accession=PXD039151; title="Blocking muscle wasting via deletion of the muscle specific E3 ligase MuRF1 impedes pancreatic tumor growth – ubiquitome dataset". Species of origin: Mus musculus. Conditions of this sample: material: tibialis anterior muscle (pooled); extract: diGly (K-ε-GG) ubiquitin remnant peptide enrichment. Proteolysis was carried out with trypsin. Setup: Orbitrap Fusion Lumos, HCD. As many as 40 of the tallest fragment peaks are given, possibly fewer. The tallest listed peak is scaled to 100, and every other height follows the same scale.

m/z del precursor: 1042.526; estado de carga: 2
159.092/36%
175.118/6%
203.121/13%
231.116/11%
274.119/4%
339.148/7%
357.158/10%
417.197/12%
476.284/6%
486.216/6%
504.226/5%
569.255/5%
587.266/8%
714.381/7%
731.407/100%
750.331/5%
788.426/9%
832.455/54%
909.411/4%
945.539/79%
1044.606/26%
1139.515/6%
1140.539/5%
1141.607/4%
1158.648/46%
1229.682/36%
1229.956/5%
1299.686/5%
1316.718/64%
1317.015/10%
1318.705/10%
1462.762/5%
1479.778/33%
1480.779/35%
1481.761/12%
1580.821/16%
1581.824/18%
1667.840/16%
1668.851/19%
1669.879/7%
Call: MVWSTYSANVLTPSATVTR, firm
Modifications: none; Formula: C92H146N24O29S; Theoretical neutral mass: 2083.0408 Da; Share of listed intensity explained: 89%; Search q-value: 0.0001; Protein: Titin (Ttn, A2ASS6); Neutral mass: 2083.037 Da; Order not fixed by the main ion series: M1-V2, P13-A15, T16-T18
Assigned peaks: immonium W 159.092, y_1 175.118, a_2 203.121, b_2 231.116, internal-WS 274.119, b_3 417.197, y_4 476.284, b_4-18 486.216, b_4 504.226, b_5-18 587.266, y_7-17 714.381, y_7 731.407, b_6-18 750.331, y_8 832.455, y_9 945.539, y_10 1044.606, b_10 1139.515, y_11-17 1141.607, y_11 1158.648, y_12 1229.682, y_13-17 1299.686, y_13 1316.718, y_14-17 1462.762, y_14 1479.778, y_14 M+1 1480.779, y_15 1580.821, y_15 M+1 1581.824, y_16 1667.840, y_16 M+1 1668.851